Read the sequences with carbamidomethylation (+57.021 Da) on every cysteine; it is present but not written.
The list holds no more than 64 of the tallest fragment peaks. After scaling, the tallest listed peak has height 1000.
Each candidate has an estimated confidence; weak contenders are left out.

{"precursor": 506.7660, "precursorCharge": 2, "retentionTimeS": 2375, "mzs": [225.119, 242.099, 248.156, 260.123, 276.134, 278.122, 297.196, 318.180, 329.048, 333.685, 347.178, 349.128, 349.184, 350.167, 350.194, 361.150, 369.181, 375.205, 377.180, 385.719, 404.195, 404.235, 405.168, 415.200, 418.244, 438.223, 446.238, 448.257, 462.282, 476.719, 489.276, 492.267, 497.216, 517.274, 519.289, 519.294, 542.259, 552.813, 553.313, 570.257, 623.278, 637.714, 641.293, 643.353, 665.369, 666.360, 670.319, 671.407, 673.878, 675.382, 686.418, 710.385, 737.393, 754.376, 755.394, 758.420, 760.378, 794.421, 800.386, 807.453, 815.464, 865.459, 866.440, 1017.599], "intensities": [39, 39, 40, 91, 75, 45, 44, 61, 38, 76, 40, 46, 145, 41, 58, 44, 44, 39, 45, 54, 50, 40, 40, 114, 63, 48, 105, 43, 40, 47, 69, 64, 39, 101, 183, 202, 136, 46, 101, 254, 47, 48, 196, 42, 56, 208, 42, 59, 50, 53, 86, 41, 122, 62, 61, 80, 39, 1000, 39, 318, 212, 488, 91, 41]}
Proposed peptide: FAGAFGLAMK [high, 99%]
Mods: none
Elemental formula: C48H73N11O11S
Calculated monoisotopic mass: 1011.5212 Da
Mass error: -3.7 ppm
Share of listed intensity explained: 38%
Cleavages seen: 7 of 9
Species: Caulobacter vibrioides
Cleavage: one end was not made by the enzyme
Order not shown by the fragments: A8-K10
Annotation: b3 276.134, FGL internal 318.180, y6^2+ 333.685, y3 349.184, y4 462.282, y5 519.294, y6 666.360, y7 737.393, y8 794.421, y9 865.459

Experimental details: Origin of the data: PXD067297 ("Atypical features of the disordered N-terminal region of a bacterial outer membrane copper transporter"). The sample originates from Caulobacter vibrioides NA1000. Sample conditions: strain: NA1000; medium: PYE. The proteins had been digested by trypsin. Data were collected on timsTOF Pro.